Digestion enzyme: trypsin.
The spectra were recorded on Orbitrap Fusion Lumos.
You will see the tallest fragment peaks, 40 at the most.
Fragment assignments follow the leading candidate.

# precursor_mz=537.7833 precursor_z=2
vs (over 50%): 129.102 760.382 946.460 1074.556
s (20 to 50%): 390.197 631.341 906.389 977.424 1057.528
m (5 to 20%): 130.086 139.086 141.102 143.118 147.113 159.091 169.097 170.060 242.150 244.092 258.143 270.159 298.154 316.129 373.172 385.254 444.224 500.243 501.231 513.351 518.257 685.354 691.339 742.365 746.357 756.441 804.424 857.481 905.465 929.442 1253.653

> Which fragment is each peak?
y1 at 147.113, y3 at 390.197, y4 at 518.257, y5 at 631.341, y6 at 760.382, y7 at 946.460, b3 at 444.224, y1-H2O at 129.102, y1-NH3 at 130.086, y2-H2O at 258.143, y3-NH3 at 373.172, y4-H2O at 500.243, y4-NH3 at 501.231, y6-H2O at 742.365, y7-NH3 at 929.442, b2-NH3 at 298.154, parent at 1074.556, internal-IQ at 242.150, internal-NE at 244.092, internal-WE at 316.129, imm. W at 159.091

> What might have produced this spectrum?
KWEIQNEK, probability 99%

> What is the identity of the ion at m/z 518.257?
It is y4 at m/z 518.257: the last 4 residues (QNEK), charge 1+.

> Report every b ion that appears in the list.
b3.

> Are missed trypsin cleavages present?
Total missed: 1 (after K1).

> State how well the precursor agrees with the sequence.
That is an error of +1.4 ppm, since the calculated m/z is 537.7826.